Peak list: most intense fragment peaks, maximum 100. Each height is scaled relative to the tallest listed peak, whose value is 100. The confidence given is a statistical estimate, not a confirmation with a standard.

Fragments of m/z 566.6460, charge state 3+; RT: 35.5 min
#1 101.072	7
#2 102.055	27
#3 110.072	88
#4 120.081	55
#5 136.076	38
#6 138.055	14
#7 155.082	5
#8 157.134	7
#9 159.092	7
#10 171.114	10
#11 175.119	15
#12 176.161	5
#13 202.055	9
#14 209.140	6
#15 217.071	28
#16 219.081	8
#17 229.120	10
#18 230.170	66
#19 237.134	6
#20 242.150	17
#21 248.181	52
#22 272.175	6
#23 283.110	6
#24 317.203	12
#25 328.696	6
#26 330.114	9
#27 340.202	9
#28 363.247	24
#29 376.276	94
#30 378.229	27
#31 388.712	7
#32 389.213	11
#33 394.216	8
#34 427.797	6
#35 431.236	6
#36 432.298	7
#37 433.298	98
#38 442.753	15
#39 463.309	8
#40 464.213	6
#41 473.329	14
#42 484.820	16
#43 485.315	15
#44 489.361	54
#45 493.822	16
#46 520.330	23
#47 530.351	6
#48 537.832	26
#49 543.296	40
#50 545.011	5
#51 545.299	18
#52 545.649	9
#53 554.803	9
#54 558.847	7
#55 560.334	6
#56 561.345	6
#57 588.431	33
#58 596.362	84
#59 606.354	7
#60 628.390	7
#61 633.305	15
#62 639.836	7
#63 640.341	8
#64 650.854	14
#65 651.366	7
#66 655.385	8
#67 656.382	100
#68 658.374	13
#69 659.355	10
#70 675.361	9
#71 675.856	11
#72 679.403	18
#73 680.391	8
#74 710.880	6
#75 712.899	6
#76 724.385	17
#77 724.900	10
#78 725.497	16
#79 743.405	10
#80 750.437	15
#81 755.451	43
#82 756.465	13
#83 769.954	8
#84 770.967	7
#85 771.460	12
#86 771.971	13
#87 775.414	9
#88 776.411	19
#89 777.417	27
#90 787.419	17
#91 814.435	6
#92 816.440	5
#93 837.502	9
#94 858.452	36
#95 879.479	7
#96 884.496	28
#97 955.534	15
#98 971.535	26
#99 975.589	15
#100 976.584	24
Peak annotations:
102.055 → Imm-E
136.076 → Imm-Y
230.170 → tag ion
317.203 → b1
376.276 → y1
433.298 → y2
543.296 → b3
596.362 → y3
628.390 → a4
656.382 → b4
679.403 → y4-CH4SO
743.405 → y4
750.437 → y5-CH4SO
755.451 → b5
814.435 → y5
879.479 → y6-CH4SO
884.496 → b6
955.534 → b7
Potential peptides:
  [TMT6plex]-SPELVEAM[Oxidation]YGK[TMT6plex] [99%]
Formula: C70[13C]8H126N14[15N]2O23S; Precursor error: +3.0 ppm; Intensity explained: 37%; Cleavages seen: 9 of 10; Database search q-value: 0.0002; From protein: Ataxin-10 (Atxn10, Q9ER24); Taxon: Rattus norvegicus; Neutral mass: 1696.916 Da; Order not shown by the fragments: P2-E3

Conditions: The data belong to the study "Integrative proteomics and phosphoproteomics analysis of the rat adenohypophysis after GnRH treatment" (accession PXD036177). The sample was sourced from Rattus norvegicus. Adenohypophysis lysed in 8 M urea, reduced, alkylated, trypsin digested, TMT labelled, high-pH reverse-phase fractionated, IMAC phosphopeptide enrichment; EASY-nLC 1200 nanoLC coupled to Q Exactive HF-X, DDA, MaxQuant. Conditions of this sample: material: adenohypophysis; multiplexed conditions: negative control and GnRH (gonadorelin) treated. The protein sample was treated with trypsin for digestion. The experiment used HCD for fragmentation.